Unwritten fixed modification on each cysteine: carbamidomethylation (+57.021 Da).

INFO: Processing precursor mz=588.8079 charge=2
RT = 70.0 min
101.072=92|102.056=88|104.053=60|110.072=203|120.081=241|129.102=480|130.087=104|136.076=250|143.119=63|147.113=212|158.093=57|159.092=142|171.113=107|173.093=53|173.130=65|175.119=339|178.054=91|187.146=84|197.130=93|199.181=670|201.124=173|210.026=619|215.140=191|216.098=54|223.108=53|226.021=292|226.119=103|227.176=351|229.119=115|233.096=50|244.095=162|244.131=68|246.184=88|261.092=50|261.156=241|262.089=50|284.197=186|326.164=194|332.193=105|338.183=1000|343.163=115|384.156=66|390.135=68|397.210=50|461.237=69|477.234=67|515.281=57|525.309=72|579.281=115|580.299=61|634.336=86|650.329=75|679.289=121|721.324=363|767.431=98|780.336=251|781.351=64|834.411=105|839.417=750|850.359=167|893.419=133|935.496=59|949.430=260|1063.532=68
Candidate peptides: {"LGLLTSDTDNK": "very strong, 99%"}
PTMs: none | Molecular formula: C49H85N13O20 | Mass error: -1.8 ppm | Matched intensity: 20% | Bond coverage: 8 of 10 | Protein match: B box-type domain-containing protein (DPMN_063208, A0A9D4CA30) | Observed mass: 1175.601 Da | Order not fixed by the main ion series: S6-D7, T8-D9
Peak identities: 147.113 is y1 +K | 261.156 is y2 +N | 477.234 is y4 +TD | 679.289 is y6 +SD | 780.336 is y7 +T | 893.419 is y8 +L | 1063.532 is y10 +GL | 171.113 is b2 +LG | 284.197 is b3 +L | 129.102 is y1-H2O | 130.087 is y1-NH3 | 244.131 is y2-NH3 | 143.119 is a2 | 580.299 is precursor-NH3++

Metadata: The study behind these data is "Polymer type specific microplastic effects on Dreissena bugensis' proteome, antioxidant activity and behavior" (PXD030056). Sample: Dreissena rostriformis bugensis. For digestion, trypsin was used. Instrument | Q Exactive HF-X.